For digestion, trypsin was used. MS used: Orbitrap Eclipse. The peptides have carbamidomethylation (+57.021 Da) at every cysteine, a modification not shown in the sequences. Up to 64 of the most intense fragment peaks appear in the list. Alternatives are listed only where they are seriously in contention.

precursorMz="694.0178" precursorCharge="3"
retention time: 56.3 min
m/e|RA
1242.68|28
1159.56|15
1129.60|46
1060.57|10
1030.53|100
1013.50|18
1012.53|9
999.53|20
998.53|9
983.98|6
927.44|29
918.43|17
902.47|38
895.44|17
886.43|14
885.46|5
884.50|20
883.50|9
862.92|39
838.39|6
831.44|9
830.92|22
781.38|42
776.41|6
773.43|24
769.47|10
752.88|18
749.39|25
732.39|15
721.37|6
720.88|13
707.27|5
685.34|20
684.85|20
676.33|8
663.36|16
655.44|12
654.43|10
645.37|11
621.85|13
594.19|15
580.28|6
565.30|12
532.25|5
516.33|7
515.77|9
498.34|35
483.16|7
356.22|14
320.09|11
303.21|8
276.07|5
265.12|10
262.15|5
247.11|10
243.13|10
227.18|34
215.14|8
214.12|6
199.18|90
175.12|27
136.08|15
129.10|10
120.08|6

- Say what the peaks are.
  175.12 -> y1 +R, 303.21 -> y2 +K, 516.33 -> y4 +NV, 645.37 -> y5 +E, 773.43 -> y6 +Q, 902.47 -> y7 +E, 1030.53 -> y8 +Q, 515.77 -> y8^2, 1129.60 -> y9 +V, 565.30 -> y9^2, 1242.68 -> y10 +L, 621.85 -> y10^2, 752.88 -> y12^2 +N(deam)M(ox), 781.38 -> y13^2 +G, 862.92 -> y14^2 +Y, 927.44 -> y15^2 +E, 983.98 -> y16^2 +L, 227.18 -> b2 +LL, 356.22 -> b3 +E, 1012.53 -> y8-H2O, 1013.50 -> y8-NH3, 720.88 -> y12-CH4SO^2, 749.39 -> y13-CH4SO^2, 830.92 -> y14-CH4SO^2, 895.44 -> y15-CH4SO^2, 918.43 -> y15-H2O^2, 199.18 -> a2, 214.12 -> NV internal, 215.14 -> LE-CO internal, 243.13 -> LE internal, 320.09 -> GN(deam)M(ox) internal, 483.16 -> YGN(deam)M(ox) internal, 136.08 -> immonium Y

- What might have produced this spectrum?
  1. LLEYGN(deam)M(ox)LVQEQENVKR [secure]

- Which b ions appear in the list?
  b2 and b3.